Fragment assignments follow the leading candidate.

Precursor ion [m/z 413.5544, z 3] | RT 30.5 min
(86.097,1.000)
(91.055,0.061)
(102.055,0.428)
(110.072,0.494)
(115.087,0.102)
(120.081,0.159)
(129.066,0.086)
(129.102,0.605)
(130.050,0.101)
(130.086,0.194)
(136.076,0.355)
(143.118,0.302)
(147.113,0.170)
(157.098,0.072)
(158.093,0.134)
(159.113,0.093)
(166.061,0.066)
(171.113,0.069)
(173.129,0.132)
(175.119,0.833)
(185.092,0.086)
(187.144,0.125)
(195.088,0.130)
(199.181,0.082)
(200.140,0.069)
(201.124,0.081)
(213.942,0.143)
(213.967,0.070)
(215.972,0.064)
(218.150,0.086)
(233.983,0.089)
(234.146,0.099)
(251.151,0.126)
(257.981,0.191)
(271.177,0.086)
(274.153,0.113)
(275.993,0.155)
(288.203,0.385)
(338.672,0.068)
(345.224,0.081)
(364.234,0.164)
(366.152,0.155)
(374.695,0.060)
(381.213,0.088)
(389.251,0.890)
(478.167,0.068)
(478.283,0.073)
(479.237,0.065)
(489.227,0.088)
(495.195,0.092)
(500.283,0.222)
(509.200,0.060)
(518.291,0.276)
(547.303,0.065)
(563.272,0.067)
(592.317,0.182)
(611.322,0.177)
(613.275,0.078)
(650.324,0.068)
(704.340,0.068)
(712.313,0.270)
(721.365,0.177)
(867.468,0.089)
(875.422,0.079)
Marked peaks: 175.12: y1 +R; 288.20: y2 +L; 389.25: y3 +T; 518.29: y4 +E; 875.42: y8; 364.23: b3 +LIH; 592.32: b6 +GGN; 721.37: b7 +E; 158.09: y1-NH3; 271.18: y2-NH3; 500.28: y4-H2O; 704.34: b7-NH3; 199.18: a2; 195.09: int. HG; 251.15: int. IH; 366.15: int. HGGN; 86.10: Imm-L/I; 102.06: Imm-E; 110.07: Imm-H
Ranked matches:
1. LIHGGNEETLR (99%)
PTMs: none
Formula: C52H87N17O18
Theoretical neutral mass: 1237.6415 Da
Precursor mass error: -0.1 ppm
Cleavages seen: 6 of 10
Organism: Mus musculus
Measured neutral mass: 1237.641 Da
Stretches of unproven order: L1-H3, G4-N6

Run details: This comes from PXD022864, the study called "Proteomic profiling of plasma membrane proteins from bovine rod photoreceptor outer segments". Organisms in this study: Bos taurus and Mus musculus. Sample conditions: material: retina serial section; section number: 5. Protease: trypsin. The instrument was Q Exactive HF, and the fragmentation method was HCD.